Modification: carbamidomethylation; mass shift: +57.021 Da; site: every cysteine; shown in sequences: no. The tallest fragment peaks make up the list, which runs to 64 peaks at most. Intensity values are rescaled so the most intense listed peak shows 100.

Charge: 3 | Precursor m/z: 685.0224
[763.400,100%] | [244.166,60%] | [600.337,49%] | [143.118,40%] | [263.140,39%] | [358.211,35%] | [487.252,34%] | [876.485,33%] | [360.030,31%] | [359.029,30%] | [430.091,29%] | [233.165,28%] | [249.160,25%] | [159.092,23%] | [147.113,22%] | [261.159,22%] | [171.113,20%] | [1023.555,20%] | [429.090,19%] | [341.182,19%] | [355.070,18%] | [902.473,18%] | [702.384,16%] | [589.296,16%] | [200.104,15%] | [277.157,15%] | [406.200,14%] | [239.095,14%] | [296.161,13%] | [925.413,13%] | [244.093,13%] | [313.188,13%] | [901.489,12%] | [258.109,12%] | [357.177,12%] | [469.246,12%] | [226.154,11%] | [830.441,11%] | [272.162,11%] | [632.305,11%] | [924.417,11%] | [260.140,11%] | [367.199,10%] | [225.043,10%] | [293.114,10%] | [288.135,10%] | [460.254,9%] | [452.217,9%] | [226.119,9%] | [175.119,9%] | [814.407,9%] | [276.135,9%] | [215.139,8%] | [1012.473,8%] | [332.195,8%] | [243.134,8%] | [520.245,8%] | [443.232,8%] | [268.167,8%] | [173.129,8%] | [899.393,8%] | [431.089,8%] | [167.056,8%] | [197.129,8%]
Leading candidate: GITWDENTLFIYLENPK
Reliability: 0.85
Competing matches: another sequence or form (prob. 0.15)
Modified residues: none
Calculated mass: 2052.0204 Da
Precursor neutral mass: 2052.045 Da
Interpreted peaks:
y1	147.113
y2	244.166
y3	358.211
y4	487.252
y5	600.337
y6	763.400
y7	876.485
y8	1023.555
b2	171.113
b3	272.162
y2-18	226.154
y3-17	341.182
y4-18	469.246
b8-18	899.393
b9-18	1012.473
a2	143.118
int(IT-18)	197.129
int(IT)	215.139
int(LF-28)	233.165
int(LE)	243.134
int(EN)	244.093
int(IY-28)	249.160
int(TW-28)	260.140
int(LF)	261.159
int(IY)	277.157
int(TW)	288.135
int(LEN)	357.177
int(YLE)	406.200
int(YLEN)	520.245
imm W	159.092

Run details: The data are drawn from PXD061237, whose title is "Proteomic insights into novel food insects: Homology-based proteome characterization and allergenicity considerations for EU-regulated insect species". The proteins had been digested by trypsin. Acquisition instrument: Q Exactive HF.